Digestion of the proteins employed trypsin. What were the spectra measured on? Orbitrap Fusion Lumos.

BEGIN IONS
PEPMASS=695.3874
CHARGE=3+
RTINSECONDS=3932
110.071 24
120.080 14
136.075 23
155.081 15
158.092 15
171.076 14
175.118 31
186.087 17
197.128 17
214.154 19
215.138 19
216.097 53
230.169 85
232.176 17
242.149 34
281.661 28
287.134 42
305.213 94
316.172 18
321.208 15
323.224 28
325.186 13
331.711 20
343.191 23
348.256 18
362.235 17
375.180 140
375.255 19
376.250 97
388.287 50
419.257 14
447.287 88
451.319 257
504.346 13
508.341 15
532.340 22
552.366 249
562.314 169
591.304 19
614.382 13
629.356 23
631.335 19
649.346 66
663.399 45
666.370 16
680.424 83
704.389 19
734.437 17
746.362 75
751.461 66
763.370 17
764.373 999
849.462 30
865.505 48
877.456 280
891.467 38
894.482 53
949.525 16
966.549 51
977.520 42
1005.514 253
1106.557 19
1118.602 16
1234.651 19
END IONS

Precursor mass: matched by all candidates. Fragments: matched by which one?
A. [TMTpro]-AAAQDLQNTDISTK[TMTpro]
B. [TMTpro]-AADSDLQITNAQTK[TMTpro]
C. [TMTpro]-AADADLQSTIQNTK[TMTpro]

It is B, [TMTpro]-AADSDLQITNAQTK[TMTpro].

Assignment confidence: 99%
Fragment assignments:
int NA-CO 158.092
int NA 186.087
int IT-H2O 197.128
int LQ-CO 214.154
int IT 215.138
int TN 216.097
int LQ 242.149
int TNA 287.134
whole tag 305.213
y3-H2O++ 331.711
a1+ 348.256
b1+ 376.250
b2+ 447.287
y1+ 451.319
y2+ 552.366
b3+ 562.314
b4-H2O+ 631.335
b4+ 649.346
y3-NH3+ 663.399
y3+ 680.424
y4-NH3+ 734.437
b5-H2O+ 746.362
y4+ 751.461
b5+ 764.373
a6+ 849.462
y5+ 865.505
b6+ 877.456
y6-NH3+ 949.525
y6+ 966.549
a7+ 977.520
b7+ 1005.514
b8+ 1118.602